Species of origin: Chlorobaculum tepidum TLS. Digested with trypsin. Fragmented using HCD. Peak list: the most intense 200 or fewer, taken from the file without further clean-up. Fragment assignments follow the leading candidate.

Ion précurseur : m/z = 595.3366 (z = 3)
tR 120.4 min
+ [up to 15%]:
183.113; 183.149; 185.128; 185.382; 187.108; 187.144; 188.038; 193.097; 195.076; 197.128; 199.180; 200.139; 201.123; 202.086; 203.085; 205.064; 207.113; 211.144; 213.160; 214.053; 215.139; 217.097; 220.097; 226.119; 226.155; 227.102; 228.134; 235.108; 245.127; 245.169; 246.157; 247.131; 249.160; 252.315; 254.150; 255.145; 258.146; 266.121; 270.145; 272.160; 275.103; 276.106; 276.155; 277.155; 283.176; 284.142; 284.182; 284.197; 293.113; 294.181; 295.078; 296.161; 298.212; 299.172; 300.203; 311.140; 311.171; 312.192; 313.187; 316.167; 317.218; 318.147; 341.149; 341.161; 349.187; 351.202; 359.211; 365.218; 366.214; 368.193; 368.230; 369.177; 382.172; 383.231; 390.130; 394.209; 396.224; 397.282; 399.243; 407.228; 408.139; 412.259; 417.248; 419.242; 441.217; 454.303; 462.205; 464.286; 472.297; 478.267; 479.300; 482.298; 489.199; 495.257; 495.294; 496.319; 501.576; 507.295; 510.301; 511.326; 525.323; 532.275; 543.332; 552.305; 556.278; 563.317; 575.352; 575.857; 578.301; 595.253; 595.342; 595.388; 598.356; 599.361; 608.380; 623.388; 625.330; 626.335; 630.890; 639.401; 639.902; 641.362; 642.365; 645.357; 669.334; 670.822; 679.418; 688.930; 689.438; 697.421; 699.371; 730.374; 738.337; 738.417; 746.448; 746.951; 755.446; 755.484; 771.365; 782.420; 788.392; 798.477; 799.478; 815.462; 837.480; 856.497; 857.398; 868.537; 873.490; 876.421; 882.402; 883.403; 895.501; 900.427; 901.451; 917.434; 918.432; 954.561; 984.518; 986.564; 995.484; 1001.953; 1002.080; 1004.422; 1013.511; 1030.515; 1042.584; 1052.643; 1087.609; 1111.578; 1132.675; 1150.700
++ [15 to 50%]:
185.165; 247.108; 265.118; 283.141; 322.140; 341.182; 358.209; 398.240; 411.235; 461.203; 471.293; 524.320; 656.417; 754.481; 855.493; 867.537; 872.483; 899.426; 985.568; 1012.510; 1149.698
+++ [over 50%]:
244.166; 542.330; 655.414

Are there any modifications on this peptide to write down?
No modification to report.

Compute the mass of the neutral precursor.
Subtract 1.00728 from the m/z and multiply the result by 3: 1782.988 Da.

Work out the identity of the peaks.
internal-IA 185.128
internal-IV-CO 185.165
internal-IN-CO 200.139
internal-IV 213.160
y(2)-H2O 226.155
internal-IN 228.134
y(2) 244.166
y(2) iso1 245.169
a(2) 265.118
a(2) iso1 266.121
b(2)-H2O 275.103
b(2)-H2O iso1 276.106
internal-PGQ 283.141
internal-KPG 283.176
internal-PGQ iso1 284.142
internal-VIA 284.197
b(2) 293.113
internal-IAI 298.212
internal-GQI 299.172
y(3)-NH3 341.182
y(3) 358.209
y(3) iso1 359.211
b(3)-H2O 390.130
internal-PGQI 396.224
internal-IVIA 397.282
b(3) 408.139
internal-KPGQ 411.235
internal-IAIN 412.259
internal-QIVI 454.303
y(4) 471.293
y(4) iso1 472.297
b(4)-H2O 489.199
internal-PGQIV 495.294
y(5) 542.330
y(5) iso1 543.332
y(11)++ 575.352
y(11)++ iso1 575.857
internal-PGQIVI 608.380
y(12)-NH3++ 630.890
y(12)++ 639.401
y(12)++ iso1 639.902
y(6) 655.414
y(6) iso1 656.417
y(13)++ 688.930
y(13)++ iso1 689.438
y(14)++ 746.448
y(14)++ iso1 746.951
y(7) 754.481
y(7) iso1 755.484
b(7)-H2O 771.365
b(8)-H2O 899.426
b(8)-H2O iso1 900.427
b(8) 917.434
b(8) iso1 918.432
b(9)-H2O 1012.510
b(9)-H2O iso1 1013.511
b(9) 1030.515
y(10) 1052.643
b(10)-H2O 1111.578
y(11)-NH3 1132.675
y(11) 1149.698
y(11) iso1 1150.700

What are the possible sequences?
EYDVKPGQIVIAINPK (prob. 0.99)
Probably co-isolated: FSVGTVSLPGPK, 2+, precursor 594.84. Ions: b(2) 235.108, y(4) 398.240, y(5) 511.326, y(6) 598.356, y(7) 697.421, y(8) 798.477, y(9) 855.493, y(10) 954.561